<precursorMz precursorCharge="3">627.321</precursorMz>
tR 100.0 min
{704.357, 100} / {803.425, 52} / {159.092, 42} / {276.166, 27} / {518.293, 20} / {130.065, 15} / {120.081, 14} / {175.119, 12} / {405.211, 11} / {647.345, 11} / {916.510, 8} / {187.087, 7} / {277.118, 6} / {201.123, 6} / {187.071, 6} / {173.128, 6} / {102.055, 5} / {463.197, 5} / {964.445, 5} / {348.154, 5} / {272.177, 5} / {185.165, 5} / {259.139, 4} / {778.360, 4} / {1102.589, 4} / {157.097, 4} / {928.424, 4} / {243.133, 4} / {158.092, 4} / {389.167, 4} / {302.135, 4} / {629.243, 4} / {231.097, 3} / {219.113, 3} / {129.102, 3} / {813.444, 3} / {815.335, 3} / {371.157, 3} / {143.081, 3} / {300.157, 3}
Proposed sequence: LSTEAFEWLVGEIETR
Conf.: 0.99
Calculated mass: 1878.9363 Da | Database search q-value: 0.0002 | Order not fixed by the main ion series: L1-S2, T3-E7, G11-E12
Assigned peaks: [(175.119, "y1"), (276.166, "y2"), (405.211, "y3"), (518.293, "y4"), (704.357, "y6"), (803.425, "y7"), (916.510, "y8"), (1102.589, "y9"), (201.123, "b2"), (778.360, "b7"), (964.445, "b8"), (158.092, "y1-NH3"), (259.139, "y2-NH3"), (173.128, "a2"), (129.102, "int. VG-CO"), (157.097, "int. VG"), (187.071, "int. GE"), (219.113, "int. AF"), (231.097, "int. TE"), (243.133, "int. EI"), (277.118, "int. FE"), (300.157, "int. GEI"), (302.135, "int. TEA"), (348.154, "int. EAF"), (389.167, "int. STEA"), (463.197, "int. FEW"), (102.055, "imm E"), (120.081, "imm F"), (159.092, "imm W")]

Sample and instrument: The specimen is from Drosophila melanogaster. Proteins were digested with trypsin. Instrument: Q Exactive, HCD.